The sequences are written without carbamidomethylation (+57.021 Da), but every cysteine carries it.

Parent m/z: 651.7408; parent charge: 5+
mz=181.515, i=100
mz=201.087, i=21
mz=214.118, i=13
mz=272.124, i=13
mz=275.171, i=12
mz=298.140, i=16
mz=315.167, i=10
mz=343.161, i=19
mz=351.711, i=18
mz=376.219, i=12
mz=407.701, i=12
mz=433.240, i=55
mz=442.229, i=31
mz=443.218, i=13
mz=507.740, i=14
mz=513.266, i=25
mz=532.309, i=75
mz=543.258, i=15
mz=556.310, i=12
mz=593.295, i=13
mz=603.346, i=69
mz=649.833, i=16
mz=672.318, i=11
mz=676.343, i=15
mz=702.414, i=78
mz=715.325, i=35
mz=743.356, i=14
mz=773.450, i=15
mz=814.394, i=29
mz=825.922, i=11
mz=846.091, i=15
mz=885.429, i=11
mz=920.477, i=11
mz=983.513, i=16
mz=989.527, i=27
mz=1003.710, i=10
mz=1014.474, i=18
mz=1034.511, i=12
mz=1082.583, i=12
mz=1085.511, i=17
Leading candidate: AAAEVASDVAEAVADAAVAAKDAVVDTAVAVGTGAK 99%
PTMs: none; Precursor mass error: -0.0 ppm; Share of listed intensity explained: 65%; Precursor neutral mass: 3253.668 Da
Annotation: {"275.17": "y3", "376.22": "y4", "433.24": "y5", "532.31": "y6", "603.35": "y7", "702.41": "y8", "351.71": "y8^2", "773.45": "y9", "989.53": "y11", "214.12": "b3", "343.16": "b4", "442.23": "b5", "513.27": "b6", "715.33": "b8", "814.39": "b9", "885.43": "b10", "1014.47": "b11", "1085.51": "b12", "1034.51": "b23^2", "315.17": "a4", "201.09": "AE internal", "272.12": "AAE internal"}

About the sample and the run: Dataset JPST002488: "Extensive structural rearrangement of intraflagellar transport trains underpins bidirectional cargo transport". Species of origin: Chlamydomonas reinhardtii. Conditions of this sample: strain: CC-4422 (dhc1b-3, mt+); genotype: dhc1b-3 temperature-sensitive dynein-2 heavy chain mutant; material: cilia; treatment: 34 °C for 10 hours, in situ DSSO cross-linking; medium: Tris-acetate-phosphate (TAP); extract: DSSO cross-linked peptides, size exclusion chromatography fraction; fraction: SEC B2. The digesting enzyme was trypsin. Acquired on Orbitrap Eclipse.